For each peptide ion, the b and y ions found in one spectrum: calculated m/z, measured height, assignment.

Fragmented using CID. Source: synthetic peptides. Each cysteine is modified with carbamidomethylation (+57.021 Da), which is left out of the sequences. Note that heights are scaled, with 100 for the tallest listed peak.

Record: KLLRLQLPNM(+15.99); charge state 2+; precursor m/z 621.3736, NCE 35
add_peak(242.186, 1) b2+;
add_peak(280.096, 6) y2+;
add_peak(355.270, 1) b3+;
add_peak(376.761, 1) b6++;
add_peak(377.149, 55) y3+;
add_peak(433.303, 1) b7++;
add_peak(444.242, 1) y7++;
add_peak(481.829, 5) b8++;
add_peak(490.233, 17) y4+;
add_peak(500.784, 1) y8++;
add_peak(511.371, 4) b4+;
add_peak(538.851, 11) b9++;
add_peak(557.326, 4) y9++;
add_peak(624.456, 1) b5+;
add_peak(731.376, 2) y6+;
add_peak(752.514, 24) b6+;
add_peak(865.598, 100) b7+;
add_peak(887.477, 3) y7+;
add_peak(962.651, 2) b8+;
add_peak(1000.561, 7) y8+;
add_peak(1076.694, 6) b9+;
add_peak(1113.645, 6) y9+

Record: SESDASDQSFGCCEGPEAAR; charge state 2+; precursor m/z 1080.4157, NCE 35
add_peak(317.193, 3) y3+;
add_peak(419.141, 1) b4+;
add_peak(446.236, 1) y4+;
add_peak(490.178, 4) b5+;
add_peak(543.289, 18) y5+;
add_peak(577.210, 2) b6+;
add_peak(600.310, 40) y6+;
add_peak(627.255, 1) y11++;
add_peak(670.772, 1) y12++;
add_peak(692.237, 8) b7+;
add_peak(729.353, 12) y7+;
add_peak(792.314, 1) y14++;
add_peak(820.296, 13) b8+;
add_peak(835.830, 6) y15++;
add_peak(871.349, 17) y16++;
add_peak(889.383, 40) y8+;
add_peak(907.328, 10) b9+;
add_peak(928.862, 5) y17++;
add_peak(972.378, 27) y18++;
add_peak(1049.414, 19) y9+;
add_peak(1054.396, 15) b10+;
add_peak(1106.435, 100) y10+;
add_peak(1111.417, 3) b11+;
add_peak(1253.504, 60) y11+;
add_peak(1271.448, 9) b12+;
add_peak(1340.536, 65) y12+;
add_peak(1431.479, 4) b13+;
add_peak(1468.594, 27) y13+;
add_peak(1560.521, 19) b14+;
add_peak(1583.621, 19) y14+;
add_peak(1617.543, 9) b15+;
add_peak(1670.653, 18) y15+;
add_peak(1714.596, 1) b16+;
add_peak(1741.690, 3) y16+;
add_peak(1843.638, 8) b17+;
add_peak(1856.717, 1) y17+;
add_peak(1914.675, 8) b18+;
add_peak(1943.749, 1) y18+;
add_peak(1985.712, 8) b19+

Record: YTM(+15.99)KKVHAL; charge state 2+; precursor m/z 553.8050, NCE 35
add_peak(203.139, 6) y2+;
add_peak(220.137, 1) y4++;
add_peak(265.118, 7) b2+;
add_peak(340.198, 17) y3+;
add_peak(348.232, 2) y6++;
add_peak(384.210, 1) b6++;
add_peak(412.154, 12) b3+;
add_peak(421.749, 42) y7++;
add_peak(439.266, 15) y4+;
add_peak(452.739, 60) b7++;
add_peak(472.273, 22) y8++;
add_peak(488.258, 100) b8++;
add_peak(540.249, 4) b4+;
add_peak(567.361, 18) y5+;
add_peak(668.344, 7) b5+;
add_peak(695.456, 17) y6+;
add_peak(767.412, 15) b6+;
add_peak(842.492, 9) y7+;
add_peak(904.471, 7) b7+;
add_peak(943.539, 1) y8+;
add_peak(975.508, 1) b8+

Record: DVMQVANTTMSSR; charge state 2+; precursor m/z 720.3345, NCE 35
add_peak(215.103, 1) b2+;
add_peak(262.151, 5) y2+;
add_peak(346.143, 6) b3+;
add_peak(349.183, 26) y3+;
add_peak(434.203, 1) y8++;
add_peak(474.202, 17) b4+;
add_peak(480.223, 24) y4+;
add_peak(547.767, 6) y10++;
add_peak(573.270, 52) b5+;
add_peak(581.271, 20) y5+;
add_peak(613.287, 48) y11++;
add_peak(644.307, 28) b6+;
add_peak(662.821, 3) y12++;
add_peak(682.319, 18) y6+;
add_peak(758.350, 9) b7+;
add_peak(796.362, 44) y7+;
add_peak(859.398, 16) b8+;
add_peak(867.399, 100) y8+;
add_peak(960.445, 11) b9+;
add_peak(966.467, 33) y9+;
add_peak(1091.486, 19) b10+;
add_peak(1094.526, 14) y10+;
add_peak(1178.518, 7) b11+;
add_peak(1225.566, 3) y11+;
add_peak(1265.550, 3) b12+

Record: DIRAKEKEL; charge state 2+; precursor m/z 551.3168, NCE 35
add_peak(229.118, 1) b2+;
add_peak(261.145, 1) y2+;
add_peak(357.201, 1) b6++;
add_peak(359.211, 1) y6++;
add_peak(385.219, 2) b3+;
add_peak(389.239, 5) y3+;
add_peak(421.248, 25) b7++;
add_peak(437.261, 8) y7++;
add_peak(456.257, 2) b4+;
add_peak(485.769, 31) b8++;
add_peak(493.803, 100) y8++;
add_peak(518.282, 3) y4+;
add_peak(584.352, 6) b5+;
add_peak(646.377, 1) y5+;
add_peak(713.394, 6) b6+;
add_peak(717.414, 2) y6+;
add_peak(841.489, 10) b7+;
add_peak(873.515, 1) y7+

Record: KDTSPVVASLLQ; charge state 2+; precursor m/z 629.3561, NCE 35
add_peak(244.129, 3) b2+;
add_peak(260.160, 27) y2+;
add_peak(345.177, 3) b3+;
add_peak(364.203, 1) b7++;
add_peak(373.245, 6) y3+;
add_peak(399.721, 1) b8++;
add_peak(432.209, 19) b4+;
add_peak(443.237, 3) b9++;
add_peak(460.277, 28) y4+;
add_peak(499.779, 15) b10++;
add_peak(529.262, 1) b5+;
add_peak(531.314, 58) y5+;
add_peak(556.322, 41) b11++;
add_peak(727.398, 92) b7+;
add_peak(729.451, 3) y7+;
add_peak(798.436, 51) b8+;
add_peak(826.503, 34) y8+;
add_peak(885.468, 17) b9+;
add_peak(913.535, 3) y9+;
add_peak(998.552, 58) b10+;
add_peak(1014.583, 1) y10+;
add_peak(1111.636, 100) b11+;
add_peak(1129.610, 1) y11+

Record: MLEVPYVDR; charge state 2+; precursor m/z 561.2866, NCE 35
add_peak(175.119, 1) y1+;
add_peak(245.132, 17) b2+;
add_peak(290.146, 1) y2+;
add_peak(325.169, 3) y5++;
add_peak(374.174, 27) b3+;
add_peak(389.214, 1) y3+;
add_peak(439.224, 1) y7++;
add_peak(473.243, 44) b4+;
add_peak(495.766, 3) y8++;
add_peak(552.278, 8) y4+;
add_peak(570.296, 1) b5+;
add_peak(649.330, 100) y5+;
add_peak(733.359, 1) b6+;
add_peak(748.399, 23) y6+;
add_peak(832.427, 1) b7+;
add_peak(877.441, 42) y7+;
add_peak(947.454, 1) b8+;
add_peak(990.525, 3) y8+

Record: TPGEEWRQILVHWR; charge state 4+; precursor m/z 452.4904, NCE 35
add_peak(175.119, 3) y1+;
add_peak(181.103, 1) y2++;
add_peak(199.108, 11) b2+;
add_peak(237.475, 1) y5+++;
add_peak(249.632, 19) y3++;
add_peak(256.129, 1) b3+;
add_peak(275.169, 1) y6+++;
add_peak(299.166, 5) y4++;
add_peak(355.708, 4) y5++;
add_peak(361.198, 17) y2+;
add_peak(369.889, 3) y8+++;
add_peak(385.172, 4) b4+;
add_peak(412.250, 1) y6++;
add_peak(474.930, 12) y10+++;
add_peak(476.280, 2) y7++;
add_peak(482.921, 6) b12+++;
add_peak(492.730, 4) b8++;
add_peak(498.257, 28) y3+;
add_peak(514.214, 17) b5+;
add_peak(517.944, 16) y11+++;
add_peak(544.948, 2) b13+++;
add_peak(549.272, 15) b9++;
add_peak(554.330, 3) y8++;
add_peak(569.302, 100) y13+++;
add_peak(597.326, 23) y4+;
add_peak(605.814, 13) b10++;
add_peak(647.370, 9) y9++;
add_peak(655.349, 7) b11++;
add_peak(700.294, 1) b6+;
add_peak(710.410, 7) y5+;
add_peak(711.891, 7) y10++;
add_peak(723.878, 1) b12++;
add_peak(776.413, 2) y11++;
add_peak(804.923, 5) y12++;
add_peak(816.918, 1) b13++;
add_peak(823.494, 1) y6+;
add_peak(853.450, 1) y13++;
add_peak(856.395, 1) b7+;
add_peak(951.552, 1) y7+;
add_peak(984.453, 1) b8+;
add_peak(1097.537, 1) b9+;
add_peak(1107.653, 1) y8+;
add_peak(1210.621, 1) b10+

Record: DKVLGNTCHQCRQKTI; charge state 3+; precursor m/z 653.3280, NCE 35
add_peak(233.150, 1) y2+;
add_peak(244.129, 7) b2+;
add_peak(245.155, 1) y4++;
add_peak(257.155, 1) b5++;
add_peak(314.177, 2) b6++;
add_peak(343.198, 15) b3+;
add_peak(361.245, 1) y3+;
add_peak(364.701, 1) b7++;
add_peak(403.221, 1) y6++;
add_peak(456.282, 7) b4+;
add_peak(467.250, 2) y7++;
add_peak(489.303, 2) y4+;
add_peak(513.245, 9) b9++;
add_peak(513.303, 9) b5+;
add_peak(535.780, 4) y8++;
add_peak(577.275, 2) b10++;
add_peak(645.404, 31) y5+;
add_peak(666.319, 3) y10++;
add_peak(723.340, 5) y11++;
add_peak(728.394, 1) b7+;
add_peak(735.340, 2) b12++;
add_peak(751.851, 50) y12++;
add_peak(799.370, 8) b13++;
add_peak(805.435, 2) y6+;
add_peak(808.393, 100) y13++;
add_peak(857.927, 84) y14++;
add_peak(863.417, 14) b14++;
add_peak(888.424, 1) b8+;
add_peak(933.493, 1) y7+;
add_peak(1025.483, 1) b9+;
add_peak(1070.552, 1) y8+;
add_peak(1313.573, 1) b11+

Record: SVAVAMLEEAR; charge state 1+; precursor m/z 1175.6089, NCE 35
add_peak(357.213, 17) b4+;
add_peak(375.199, 100) y3+;
add_peak(428.250, 31) b5+;
add_peak(504.241, 36) y4+;
add_peak(559.291, 50) b6+;
add_peak(617.325, 74) y5+;
add_peak(672.375, 29) b7+;
add_peak(748.366, 91) y6+;
add_peak(801.417, 25) b8+;
add_peak(819.403, 89) y7+;
add_peak(918.471, 87) y8+;
add_peak(930.460, 45) b9+;
add_peak(989.508, 95) y9+;
add_peak(1001.497, 44) b10+;
add_peak(1088.577, 33) y10+

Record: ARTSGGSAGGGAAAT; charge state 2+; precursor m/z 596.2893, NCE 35
add_peak(191.103, 3) y2+;
add_peak(228.146, 1) b2+;
add_peak(329.193, 1) b3+;
add_peak(333.177, 1) y4+;
add_peak(373.183, 2) b9++;
add_peak(416.225, 2) b4+;
add_peak(430.204, 1) b11++;
add_peak(447.220, 3) y6+;
add_peak(465.723, 4) b12++;
add_peak(473.247, 1) b5+;
add_peak(501.242, 39) b13++;
add_peak(504.241, 7) y7+;
add_peak(530.268, 5) b6+;
add_peak(536.760, 100) b14++;
add_peak(560.771, 16) y14++;
add_peak(575.278, 2) y8+;
add_peak(617.300, 5) b7+;
add_peak(688.337, 11) b8+;
add_peak(719.332, 1) y10+;
add_peak(745.359, 3) b9+;
add_peak(776.353, 1) y11+;
add_peak(802.380, 2) b10+;
add_peak(859.402, 3) b11+;
add_peak(930.439, 14) b12+;
add_peak(964.433, 3) y13+;
add_peak(1001.476, 14) b13+;
add_peak(1072.513, 4) b14+

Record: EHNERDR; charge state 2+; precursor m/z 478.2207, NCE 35
add_peak(175.119, 34) y1+;
add_peak(267.109, 7) b2+;
add_peak(288.148, 3) y4++;
add_peak(290.146, 5) y2+;
add_peak(345.170, 10) y5++;
add_peak(381.152, 3) b3+;
add_peak(391.165, 7) b6++;
add_peak(413.699, 100) y6++;
add_peak(446.247, 12) y3+;
add_peak(510.194, 9) b4+;
add_peak(575.290, 6) y4+;
add_peak(666.295, 5) b5+;
add_peak(689.333, 9) y5+;
add_peak(781.322, 56) b6+;
add_peak(826.391, 38) y6+